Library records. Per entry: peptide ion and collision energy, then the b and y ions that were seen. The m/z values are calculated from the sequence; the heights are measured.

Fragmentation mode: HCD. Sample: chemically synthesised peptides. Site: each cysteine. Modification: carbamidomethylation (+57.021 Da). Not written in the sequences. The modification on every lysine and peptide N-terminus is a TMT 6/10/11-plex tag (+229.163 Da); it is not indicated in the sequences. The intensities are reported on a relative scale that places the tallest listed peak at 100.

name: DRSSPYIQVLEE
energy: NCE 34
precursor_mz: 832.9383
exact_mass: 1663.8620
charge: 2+
mz_values: [148.060,277.103,345.197,390.187,468.243,501.298,524.785,588.330,588.814,638.348,675.362,694.890,759.412,935.478,1048.562,1176.621,1275.689,1388.774]
intensity_values: [1,3,2,2,9,1,14,4,100,44,2,16,11,5,6,8,3,1]
annotation: ["y1","y2","b1","y3","b6++","b2","b7++","b3","b8++","b9++","b4","b10++","b11++","b6","b7","b8","b9","b10"]

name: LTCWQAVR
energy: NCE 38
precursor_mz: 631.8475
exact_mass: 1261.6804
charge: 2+
mz_values: [175.119,274.187,343.254,345.224,444.302,473.283,604.333,659.362,790.412,819.393,918.471,920.441,989.508,1088.576]
intensity_values: [100,8,37,10,19,7,63,10,23,11,26,33,23,9]
annotation: ["y1","y2","b1","y3","b2","y4","b3","y5","b4","y6","b5","y7","b6","b7"]

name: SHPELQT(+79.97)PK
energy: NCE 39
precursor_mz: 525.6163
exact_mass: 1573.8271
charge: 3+
mz_values: [237.168,276.161,317.202,340.682,376.276,397.224,454.261,461.253,473.328,680.357,793.441,895.485,921.499]
intensity_values: [18,4,17,85,65,18,94,5,100,23,10,4,4]
annotation: ["y2++","b3++","b1","b4++","y1","b5++","b2","b6++","y2","b4","b5","y5","b6"]

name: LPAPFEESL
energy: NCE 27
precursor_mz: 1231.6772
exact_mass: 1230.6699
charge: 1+
mz_values: [343.254,440.307,477.219,511.344,721.340,755.465,792.377,884.508,889.430,1013.551,1100.583]
intensity_values: [46,5,1,55,42,9,3,18,100,19,10]
annotation: ["b1","b2","y4","b3","y6","b5","y7","b6","y8","b7","b8"]

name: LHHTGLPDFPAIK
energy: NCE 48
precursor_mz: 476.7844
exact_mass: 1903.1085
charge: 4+
mz_values: [309.190,343.254,359.714,376.276,388.224,444.766,480.313,489.360,550.806,560.397,617.372,657.450,718.420,775.441,888.525]
intensity_values: [20,53,27,100,71,18,100,55,12,41,15,9,4,8,6]
annotation: ["b3++","b1","b4++","y1","b5++","b6++","b2","y2","b8++","y3","b3","y4","b4","b5","b6"]

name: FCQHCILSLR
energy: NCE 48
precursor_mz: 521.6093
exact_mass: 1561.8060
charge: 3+
mz_values: [175.119,288.203,375.235,377.239,401.697,481.712,488.319,537.269,601.403,665.328,761.434,802.387,898.493]
intensity_values: [100,14,25,95,13,4,39,84,27,47,24,5,3]
annotation: ["y1","y2","y3","b1","b4++","b5++","y4","b2","y5","b3","y6","b4","y7"]

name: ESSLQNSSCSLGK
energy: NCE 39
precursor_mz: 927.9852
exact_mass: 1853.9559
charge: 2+
mz_values: [359.213,376.276,433.297,446.245,533.277,546.381,633.413,646.361,774.419,793.444,880.476,888.462,967.508,975.494,1062.526,1081.551,1209.609,1222.557,1309.589,1322.694,1496.758]
intensity_values: [82,58,100,49,95,35,43,50,58,31,25,34,35,15,7,30,16,8,10,8,8]
annotation: ["b1","y1","y2","b2","b3","y3","y4","b4","b5","y5","y6","b6","y7","b7","b8","y8","y9","b9","b10","y10","y12"]

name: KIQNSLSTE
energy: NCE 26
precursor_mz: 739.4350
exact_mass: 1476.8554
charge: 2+
mz_values: [148.060,249.108,336.140,471.810,515.326,571.869,587.428,615.385,650.299,665.908,700.512,828.571,891.442,942.614,1029.646,1142.730,1229.762]
intensity_values: [3,12,6,15,52,100,13,95,2,64,9,8,3,8,10,12,10]
annotation: ["y1","y2","y3","b4++","b5++","b6++","b1","b7++","y6","b8++","b2","b3","y8","b4","b5","b6","b7"]

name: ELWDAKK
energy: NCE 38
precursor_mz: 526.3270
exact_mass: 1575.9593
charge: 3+
mz_values: [359.213,367.270,376.276,402.789,460.302,472.297,553.342,601.353,609.884,658.376,773.403,804.571,844.440,919.598]
intensity_values: [26,3,13,100,7,12,12,4,13,3,20,1,1,1]
annotation: ["b1","y2++","y1","y3++","y4++","b2","y5++","b6++","y6++","b3","b4","y3","b5","y4"]

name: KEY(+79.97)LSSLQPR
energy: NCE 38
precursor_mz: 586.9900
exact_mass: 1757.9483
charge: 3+
mz_values: [175.119,272.172,294.218,358.739,400.230,480.254,513.314,536.796,580.312,600.346,623.828,680.370,687.378,744.399,792.926,800.462,1043.492,1172.535]
intensity_values: [40,100,43,79,24,38,12,26,22,19,41,18,30,38,32,14,6,4]
annotation: ["y1","y2","b1++","b2++","y3","b3++","y4","b4++","b5++","y5","b6++","b7++","y6","b8++","b9++","y7","y8","y9"]

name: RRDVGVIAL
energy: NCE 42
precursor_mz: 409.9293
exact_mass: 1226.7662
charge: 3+
mz_values: [132.102,203.139,271.690,329.203,378.738,386.271,407.248,456.782,542.372,813.489,912.558]
intensity_values: [80,22,18,25,16,9,100,39,3,6,3]
annotation: ["y1","y2","b2++","b3++","b4++","b1","b5++","b6++","b2","b5","b6"]

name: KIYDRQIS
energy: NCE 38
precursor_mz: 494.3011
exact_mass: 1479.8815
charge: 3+
mz_values: [106.050,219.134,294.218,350.760,432.291,489.805,503.294,567.855,618.321,631.885,781.384,894.468]
intensity_values: [12,5,29,19,23,100,38,53,6,9,19,19]
annotation: ["y1","y2","b1++","b2++","b3++","b4++","y4","b5++","y5","b6++","y6","y7"]

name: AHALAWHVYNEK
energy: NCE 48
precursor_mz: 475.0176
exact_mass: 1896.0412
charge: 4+
mz_values: [219.637,255.155,301.207,311.697,347.216,376.276,438.266,505.318,508.785,509.303,619.361,622.387,693.424,782.425,879.504,881.493]
intensity_values: [65,28,92,14,9,47,100,18,2,65,21,36,37,14,4,4]
annotation: ["b2++","b3++","b1","b4++","b5++","y1","b2","y2","b7++","b3","y3","b4","b5","y4","b6","y5"]